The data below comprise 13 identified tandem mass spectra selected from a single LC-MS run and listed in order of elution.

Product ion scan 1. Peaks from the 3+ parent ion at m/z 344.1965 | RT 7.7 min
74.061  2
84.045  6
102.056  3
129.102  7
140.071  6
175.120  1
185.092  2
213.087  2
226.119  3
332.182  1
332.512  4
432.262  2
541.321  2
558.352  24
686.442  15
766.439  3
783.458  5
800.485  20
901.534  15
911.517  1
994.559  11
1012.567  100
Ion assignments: 175.120: y1 +R | 558.352: y5 | 686.442: y6 +K | 800.485: y7 +N | 901.534: y8 +T | 541.321: y5-NH3 | 783.458: y7-NH3 | 213.087: b2-H2O | 102.056: a1 | 74.061: imm(T) | 84.045: imm(E-H2O)
Candidates, best first: {"ETNKGLRGR": "99%"}
Bonds covered: 5 of 8

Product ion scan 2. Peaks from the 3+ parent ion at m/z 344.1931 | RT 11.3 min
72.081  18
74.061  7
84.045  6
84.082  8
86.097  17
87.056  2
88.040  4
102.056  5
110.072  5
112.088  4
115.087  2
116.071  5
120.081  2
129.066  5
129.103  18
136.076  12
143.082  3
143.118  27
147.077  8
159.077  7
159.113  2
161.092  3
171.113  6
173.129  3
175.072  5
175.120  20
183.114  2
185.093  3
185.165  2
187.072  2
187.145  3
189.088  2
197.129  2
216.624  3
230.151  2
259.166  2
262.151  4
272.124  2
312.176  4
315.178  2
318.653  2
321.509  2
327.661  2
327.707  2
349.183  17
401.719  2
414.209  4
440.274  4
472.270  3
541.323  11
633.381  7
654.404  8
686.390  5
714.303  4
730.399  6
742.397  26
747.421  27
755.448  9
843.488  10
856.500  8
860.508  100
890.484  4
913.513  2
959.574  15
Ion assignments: 175.120: y1 +R | 312.176: y2 +H | 440.274: y3 +K | 541.323: y4 +T | 654.404: y5 +L | 327.707: y5²⁺ | 755.448: y6 +T | 856.500: y7 +T | 472.270: y8²⁺ +S | 175.072: b2 +SS | 147.077: a2 | 74.061: imm(T) | 84.082: imm(K-NH3) | 86.097: imm(L/I) | 110.072: imm(H) | 112.088: imm(R-NH3)
Candidates, best first: {"SSTTLTKHR": "99%"}
Bonds covered: 8 of 8

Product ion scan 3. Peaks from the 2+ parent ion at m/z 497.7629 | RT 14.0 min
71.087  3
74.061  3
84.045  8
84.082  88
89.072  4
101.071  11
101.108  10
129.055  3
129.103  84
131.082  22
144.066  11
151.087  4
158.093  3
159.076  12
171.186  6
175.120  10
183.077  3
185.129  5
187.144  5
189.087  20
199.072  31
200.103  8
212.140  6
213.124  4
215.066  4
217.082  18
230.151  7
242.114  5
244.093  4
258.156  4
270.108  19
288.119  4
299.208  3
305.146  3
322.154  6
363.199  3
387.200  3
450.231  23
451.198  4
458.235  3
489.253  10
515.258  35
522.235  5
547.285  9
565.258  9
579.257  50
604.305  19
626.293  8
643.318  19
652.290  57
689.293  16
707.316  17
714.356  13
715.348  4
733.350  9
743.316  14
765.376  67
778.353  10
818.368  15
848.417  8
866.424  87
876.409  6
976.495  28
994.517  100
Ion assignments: 175.120: y1 +R | 363.199: y3 +TS | 450.231: y4 +S | 565.258: y5 +D | 652.290: y6 +S | 765.376: y7 +I | 866.424: y8 +T | 230.151: b2 +KT | 158.093: y1-NH3 | 848.417: y8-H2O | 212.140: b2-H2O | 213.124: b2-NH3 | 101.108: a1 | 489.253: prec-NH3²⁺ | 994.517: prec | 74.061: imm(T) | 84.082: imm(K-NH3)
Candidates, best first: {"KTISDSTSR": "99%"}
Bonds covered: 7 of 8

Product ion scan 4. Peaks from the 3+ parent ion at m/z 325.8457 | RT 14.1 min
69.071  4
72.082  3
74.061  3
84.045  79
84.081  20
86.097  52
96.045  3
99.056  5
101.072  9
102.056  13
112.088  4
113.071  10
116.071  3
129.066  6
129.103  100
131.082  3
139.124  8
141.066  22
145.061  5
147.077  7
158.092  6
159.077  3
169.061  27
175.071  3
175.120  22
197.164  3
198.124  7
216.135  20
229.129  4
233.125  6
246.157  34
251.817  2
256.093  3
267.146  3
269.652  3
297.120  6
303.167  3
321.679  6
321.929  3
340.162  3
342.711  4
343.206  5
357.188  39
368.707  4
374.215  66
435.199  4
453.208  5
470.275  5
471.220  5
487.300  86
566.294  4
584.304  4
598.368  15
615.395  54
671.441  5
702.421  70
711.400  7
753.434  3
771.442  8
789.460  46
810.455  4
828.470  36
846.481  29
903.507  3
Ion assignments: 175.120: y1 +R | 246.157: y2 +A | 374.215: y3 +Q | 487.300: y4 +I | 615.395: y5 +K | 702.421: y6 +S | 789.460: y7 +S | 846.481: y8 +G | 158.092: y1-NH3 | 229.129: y2-NH3 | 357.188: y3-NH3 | 470.275: y4-NH3 | 598.368: y5-NH3 | 342.711: y6-H2O²⁺ | 343.206: y6-NH3²⁺ | 771.442: y7-H2O | 828.470: y8-H2O | 169.061: b2-H2O | 256.093: b3-H2O | 471.220: b5-H2O | 584.304: b6-H2O | 102.056: a1 | 159.077: a2 | 145.061: GS internal | 147.077: SS-CO internal | 175.071: SS internal | 198.124: SK-H2O internal | 216.135: SK internal | 303.167: SSK internal | 84.045: imm(E-H2O) | 84.081: imm(K-NH3) | 86.097: imm(L/I) | 101.072: imm(Q) | 112.088: imm(R-NH3)
Candidates, best first: {"EGSSKIQAR": "99%"}
Bonds covered: 8 of 8

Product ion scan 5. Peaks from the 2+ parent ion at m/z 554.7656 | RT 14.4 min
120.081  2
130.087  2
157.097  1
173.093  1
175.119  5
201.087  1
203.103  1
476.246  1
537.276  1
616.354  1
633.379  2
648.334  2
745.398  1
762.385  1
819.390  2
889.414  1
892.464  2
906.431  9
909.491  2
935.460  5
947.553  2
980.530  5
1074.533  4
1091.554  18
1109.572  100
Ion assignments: 175.119: y1 +R | 476.246: y4 +TAE | 648.334: y6 +TA | 762.385: y7 +N | 819.390: y8 +G | 906.431: y9 +S | 203.103: b2 +TT | 889.414: y9-NH3
Candidates, best first: {"TTSGNTATAER": "90%"}
Bonds covered: 6 of 10

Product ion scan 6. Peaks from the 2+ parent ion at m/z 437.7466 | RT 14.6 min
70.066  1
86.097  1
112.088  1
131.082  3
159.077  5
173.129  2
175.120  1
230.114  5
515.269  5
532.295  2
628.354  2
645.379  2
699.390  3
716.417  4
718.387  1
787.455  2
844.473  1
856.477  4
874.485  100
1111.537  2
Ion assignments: 175.120: y1 +R | 532.295: y5 | 645.379: y6 +L | 716.417: y7 +A | 787.455: y8 +A | 159.077: b2 +SA | 230.114: b3 +A | 515.269: y5-NH3 | 628.354: y6-NH3 | 699.390: y7-NH3 | 131.082: a2 | 874.485: prec | 86.097: imm(L/I) | 112.088: imm(R-NH3)
Candidates, best first: {"SAALGSRGR": "99%"}
Bonds covered: 5 of 8

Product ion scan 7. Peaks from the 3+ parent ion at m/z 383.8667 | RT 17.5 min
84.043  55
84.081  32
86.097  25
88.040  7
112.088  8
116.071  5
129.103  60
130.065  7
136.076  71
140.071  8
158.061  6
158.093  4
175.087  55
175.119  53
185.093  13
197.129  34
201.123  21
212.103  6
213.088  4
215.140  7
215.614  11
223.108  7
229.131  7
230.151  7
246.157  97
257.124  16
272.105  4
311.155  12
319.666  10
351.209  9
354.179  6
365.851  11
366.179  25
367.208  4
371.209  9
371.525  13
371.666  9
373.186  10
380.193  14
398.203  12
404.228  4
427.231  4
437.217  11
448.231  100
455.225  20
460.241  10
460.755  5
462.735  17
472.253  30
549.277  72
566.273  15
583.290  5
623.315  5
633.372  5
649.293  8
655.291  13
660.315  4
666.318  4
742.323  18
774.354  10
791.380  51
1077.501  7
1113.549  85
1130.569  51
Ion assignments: 175.119: y1 +R | 404.228: y3 +TQ | 633.372: y5 +TK | 460.755: y8²⁺ +SSL | 158.093: y1-NH3 | 88.040: a1 | 84.081: imm(K-NH3) | 86.097: imm(L/I) | 112.088: imm(R-NH3)
Candidates, best first: {"DNSSLTKTQR": "90%"}
Bonds covered: 4 of 9

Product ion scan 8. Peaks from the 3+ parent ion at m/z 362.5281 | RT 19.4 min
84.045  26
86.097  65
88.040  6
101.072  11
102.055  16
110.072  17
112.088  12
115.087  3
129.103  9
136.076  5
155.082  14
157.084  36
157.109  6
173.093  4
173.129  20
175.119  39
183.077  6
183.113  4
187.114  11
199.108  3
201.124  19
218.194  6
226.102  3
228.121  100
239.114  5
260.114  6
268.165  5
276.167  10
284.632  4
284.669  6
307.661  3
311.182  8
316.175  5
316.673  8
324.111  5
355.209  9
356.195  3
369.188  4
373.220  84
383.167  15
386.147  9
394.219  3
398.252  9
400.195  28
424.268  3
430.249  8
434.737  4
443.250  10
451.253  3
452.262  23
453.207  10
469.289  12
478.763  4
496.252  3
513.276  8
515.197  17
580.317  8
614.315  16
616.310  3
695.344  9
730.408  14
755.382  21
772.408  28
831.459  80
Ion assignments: 175.119: y1 +R | 276.167: y2 +T | 373.220: y3 +P | 187.114: y3²⁺ | 616.310: y5 +QD | 772.408: y6 +R | 443.250: y7²⁺ +I | 157.109: y1-H2O | 355.209: y3-H2O | 356.195: y3-NH3 | 755.382: y6-NH3 | 434.737: y7-NH3²⁺ | 183.077: b2-H2O | 452.262: b4-H2O | 580.317: b5-H2O | 695.344: b6-H2O | 102.055: a1 | 173.093: a2 | 398.252: IRQ internal | 400.195: RQD internal | 469.289: AIRQ internal | 513.276: IRQD internal | 84.045: imm(E-H2O) | 86.097: imm(L/I) | 88.040: imm(D) | 101.072: imm(Q) | 112.088: imm(R-NH3)
Candidates, best first: {"EAIRQDPTR": "99%"}
Bonds covered: 6 of 8

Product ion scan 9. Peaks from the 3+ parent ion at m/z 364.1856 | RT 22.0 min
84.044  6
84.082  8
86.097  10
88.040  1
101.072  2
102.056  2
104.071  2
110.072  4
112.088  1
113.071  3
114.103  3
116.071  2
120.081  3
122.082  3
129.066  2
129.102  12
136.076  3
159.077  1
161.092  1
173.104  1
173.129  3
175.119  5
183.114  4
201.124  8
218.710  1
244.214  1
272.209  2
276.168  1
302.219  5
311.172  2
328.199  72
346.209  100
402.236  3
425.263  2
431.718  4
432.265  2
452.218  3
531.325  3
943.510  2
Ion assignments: 175.119: y1 +R | 425.263: y3 +HL | 431.718: y7²⁺ | 88.040: a1 | 201.124: a2 | 84.044: imm(E-H2O) | 86.097: imm(L/I) | 102.056: imm(E) | 110.072: imm(H) | 112.088: imm(R-NH3)
Candidates, best first: {"DLGENHHLR": "90%"}
Bonds covered: 3 of 8

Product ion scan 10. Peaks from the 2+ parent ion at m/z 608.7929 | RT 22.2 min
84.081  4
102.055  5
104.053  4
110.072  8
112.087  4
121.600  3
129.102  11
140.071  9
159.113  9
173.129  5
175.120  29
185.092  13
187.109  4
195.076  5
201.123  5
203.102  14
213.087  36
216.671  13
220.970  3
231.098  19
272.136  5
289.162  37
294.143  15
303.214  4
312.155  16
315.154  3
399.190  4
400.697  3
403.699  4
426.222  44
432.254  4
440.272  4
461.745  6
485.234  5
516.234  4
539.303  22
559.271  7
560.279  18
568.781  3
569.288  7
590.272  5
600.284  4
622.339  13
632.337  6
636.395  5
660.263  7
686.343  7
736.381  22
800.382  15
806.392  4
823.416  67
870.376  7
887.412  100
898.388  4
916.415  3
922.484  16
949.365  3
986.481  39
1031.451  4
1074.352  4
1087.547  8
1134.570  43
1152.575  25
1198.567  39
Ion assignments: 175.120: y1 +R | 289.162: y2 +N | 426.222: y3 +H | 539.303: y4 +I | 686.343: y5 +M[+15.9949] | 800.382: y6 +N | 400.697: y6²⁺ | 887.412: y7 +S | 986.481: y8 +V | 1087.547: y9 +T | 231.098: b2 +ET | 272.136: y2-NH3 | 622.339: y5-CH4SO | 736.381: y6-CH4SO | 823.416: y7-CH4SO | 870.376: y7-NH3 | 922.484: y8-CH4SO | 485.234: y8-NH3²⁺ | 213.087: b2-H2O | 312.155: b3-H2O | 399.190: b4-H2O | 660.263: b6-H2O | 102.055: a1 | 203.102: a2 | 600.284: prec-NH3²⁺ | 159.113: VS-CO internal | 173.129: TV-CO internal | 187.109: VS internal | 201.123: TV internal | 104.053: imm(M) | 110.072: imm(H) | 112.087: imm(R-NH3)
Candidates, best first: {"ETVSNM[+15.9949]IHNR": "99%"}
Bonds covered: 9 of 9

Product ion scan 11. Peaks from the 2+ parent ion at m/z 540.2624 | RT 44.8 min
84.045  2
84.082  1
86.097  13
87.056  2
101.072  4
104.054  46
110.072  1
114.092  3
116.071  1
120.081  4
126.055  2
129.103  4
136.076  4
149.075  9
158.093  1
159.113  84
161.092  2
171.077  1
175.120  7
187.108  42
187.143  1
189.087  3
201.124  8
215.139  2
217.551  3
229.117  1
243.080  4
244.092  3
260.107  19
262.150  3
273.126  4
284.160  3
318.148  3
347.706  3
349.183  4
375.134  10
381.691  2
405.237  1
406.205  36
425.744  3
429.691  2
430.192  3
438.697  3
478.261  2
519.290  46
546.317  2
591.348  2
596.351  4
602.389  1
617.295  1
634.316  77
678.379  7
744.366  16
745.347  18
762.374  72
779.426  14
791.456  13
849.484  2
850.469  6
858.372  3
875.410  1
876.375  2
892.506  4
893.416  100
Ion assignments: 175.120: y1 +R | 262.150: y2 +S | 349.183: y3 +S | 406.205: y4 +G | 519.290: y5 +L | 634.316: y6 +D | 762.374: y7 +Q | 381.691: y7²⁺ | 893.416: y8 +M | 187.108: b2 +SV | 318.148: b3 +M | 158.093: y1-NH3 | 617.295: y6-NH3 | 744.366: y7-H2O | 745.347: y7-NH3 | 875.410: y8-H2O | 438.697: y8-NH3²⁺ | 159.113: a2 | 201.124: DL-CO internal | 229.117: DL internal | 244.092: QD internal | 260.107: MQ internal | 375.134: MQD internal | 84.045: imm(Q-NH3) | 86.097: imm(L/I) | 101.072: imm(Q) | 104.054: imm(M)
Candidates, best first: {"SVMQDLGSSR": "99%"}
Bonds covered: 8 of 9

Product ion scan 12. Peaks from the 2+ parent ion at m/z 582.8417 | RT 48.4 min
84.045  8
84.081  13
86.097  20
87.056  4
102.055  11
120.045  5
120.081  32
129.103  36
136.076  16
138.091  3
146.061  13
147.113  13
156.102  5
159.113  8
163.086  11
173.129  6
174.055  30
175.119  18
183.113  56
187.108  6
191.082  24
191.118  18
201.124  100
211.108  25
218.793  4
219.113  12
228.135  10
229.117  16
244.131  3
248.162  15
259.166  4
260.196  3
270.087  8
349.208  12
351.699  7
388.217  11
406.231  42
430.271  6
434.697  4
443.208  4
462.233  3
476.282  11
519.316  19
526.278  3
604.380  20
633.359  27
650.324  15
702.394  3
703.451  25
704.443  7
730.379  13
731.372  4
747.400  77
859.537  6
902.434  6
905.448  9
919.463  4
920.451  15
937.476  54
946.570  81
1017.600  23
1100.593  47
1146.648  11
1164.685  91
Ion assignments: 175.119: y1 +R | 476.282: y4 +LTS | 604.380: y5 +K | 703.451: y6 +V | 859.537: y8 +GV | 430.271: y8²⁺ | 946.570: y9 +S | 1017.600: y10 +A | 219.113: b2 +FA | 462.233: b5 +SGV | 191.118: a2 | 244.131: SGV internal | 84.081: imm(K-NH3) | 86.097: imm(L/I) | 120.081: imm(F)
Candidates, best first: {"FASGVVKLTSR": "99%"}
Bonds covered: 7 of 10

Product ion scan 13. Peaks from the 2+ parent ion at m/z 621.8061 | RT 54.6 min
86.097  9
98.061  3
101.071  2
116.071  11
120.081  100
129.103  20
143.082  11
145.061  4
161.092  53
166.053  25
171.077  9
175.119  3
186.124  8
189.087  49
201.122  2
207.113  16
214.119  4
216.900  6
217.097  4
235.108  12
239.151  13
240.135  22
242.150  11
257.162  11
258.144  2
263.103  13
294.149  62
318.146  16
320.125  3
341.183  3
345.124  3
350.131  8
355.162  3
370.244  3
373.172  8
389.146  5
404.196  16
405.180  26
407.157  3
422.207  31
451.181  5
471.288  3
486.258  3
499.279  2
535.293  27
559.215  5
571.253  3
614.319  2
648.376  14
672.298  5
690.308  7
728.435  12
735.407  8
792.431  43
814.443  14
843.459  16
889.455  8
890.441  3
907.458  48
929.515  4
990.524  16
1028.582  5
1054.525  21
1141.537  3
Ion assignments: 166.053: y1 +M[+15.9949] | 294.149: y2 +K | 422.207: y3 +Q | 535.293: y4 +I | 648.376: y5 +L | 735.407: y6 +S | 792.431: y7 +G | 907.458: y8 +D | 1054.525: y9 +F | 189.087: b2 +TS | 451.181: b4 +FD | 404.196: y3-H2O | 405.180: y3-NH3 | 728.435: y7-CH4SO | 843.459: y8-CH4SO | 990.524: y9-CH4SO | 171.077: b2-H2O | 318.146: b3-H2O | 690.308: b7-H2O | 161.092: a2 | 145.061: GS internal | 201.122: SL internal | 207.113: SF-CO internal | 217.097: SF-H2O internal | 235.108: SF internal | 240.135: GSL-H2O internal | 242.150: IQ internal | 257.162: QK internal | 258.144: GSL internal | 263.103: FD internal | 320.125: FDG internal | 370.244: IQK internal | 373.172: DGSL internal | 407.157: SFDG internal | 86.097: imm(L/I) | 101.071: imm(Q) | 120.081: imm(F)
Candidates, best first: {"TSFDGSLIQKM[+15.9949]": "99%"}
Bonds covered: 9 of 10

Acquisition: Taxonomy: Homo sapiens. The study maps the MHC class I immunopeptidome of human melanoma to identify tumor antigens for immunotherapy. HLA class I-bound peptides were immunopurified and sequenced by LC-MS/MS, and the peptides were identified against sample-specific databases built from RNA-sequencing. The deposited runs come from several melanoma samples (cell lines or tumor tissues), each injected once or twice, with no treatment groups. Recorded for this sample: extract: MHC class I immunoprecipitated peptides. No protease was added before measurement. For these measurements the instrument was orbitrap.